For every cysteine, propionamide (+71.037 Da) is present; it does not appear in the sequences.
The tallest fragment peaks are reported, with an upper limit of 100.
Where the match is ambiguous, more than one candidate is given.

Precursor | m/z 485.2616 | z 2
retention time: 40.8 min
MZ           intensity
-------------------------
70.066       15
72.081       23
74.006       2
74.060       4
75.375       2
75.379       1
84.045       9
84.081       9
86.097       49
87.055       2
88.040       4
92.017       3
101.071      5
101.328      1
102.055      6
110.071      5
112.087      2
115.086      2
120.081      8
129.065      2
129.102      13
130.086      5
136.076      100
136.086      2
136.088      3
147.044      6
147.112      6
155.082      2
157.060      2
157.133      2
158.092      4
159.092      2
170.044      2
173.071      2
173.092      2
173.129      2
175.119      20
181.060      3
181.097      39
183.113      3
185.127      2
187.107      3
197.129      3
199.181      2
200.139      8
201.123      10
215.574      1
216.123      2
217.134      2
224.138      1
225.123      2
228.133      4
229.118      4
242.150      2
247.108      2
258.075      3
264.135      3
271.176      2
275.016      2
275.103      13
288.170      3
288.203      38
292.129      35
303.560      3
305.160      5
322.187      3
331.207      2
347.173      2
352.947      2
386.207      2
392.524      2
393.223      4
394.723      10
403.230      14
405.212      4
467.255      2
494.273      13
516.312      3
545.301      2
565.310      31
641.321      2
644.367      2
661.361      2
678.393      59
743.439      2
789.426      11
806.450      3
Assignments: 84.045 (imm(Q-NH3)) | 84.081 (imm(K-NH3)) | 86.097 (imm(L/I)) | 88.040 (imm(D)) | 101.071 (imm(Q)) | 112.087 (imm(R-NH3)) | 120.081 (imm(F)) | 136.076 (imm(Y)) | 158.092 (y1-NH3) | 175.119 (y1) | 242.150 (internal QI) | 264.135 (a2) | 275.103 (b2-NH3) | 292.129 (b2) | 305.160 (y2-NH3) | 322.187 (y2) | 394.723 (y6-H2O^2) | 405.212 (b3) | 565.310 (y4) | 661.361 (y5-NH3) | 678.393 (y5) | 789.426 (y6-NH3) | 806.450 (y6)
Potential peptides:
1. YQIKDFR (high)
Mods: none | Precursor mass error: +0.7 ppm | Matched intensity: 55% | Bonds covered: 5 of 6 | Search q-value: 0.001 | From protein: Myosin IXB (MYO9B, E1BNV7) | Position in protein: 646-652 | Measured neutral mass: 968.509 Da

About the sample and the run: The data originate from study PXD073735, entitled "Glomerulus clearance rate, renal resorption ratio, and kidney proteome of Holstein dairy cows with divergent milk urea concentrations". Sample origin: Bos taurus. Sample conditions: strain: German Holstein; material: kidney cortex and medulla; medium: total mixed ration, 15% crude protein. Protease for the digest: trypsin. Measured on Q Exactive HF.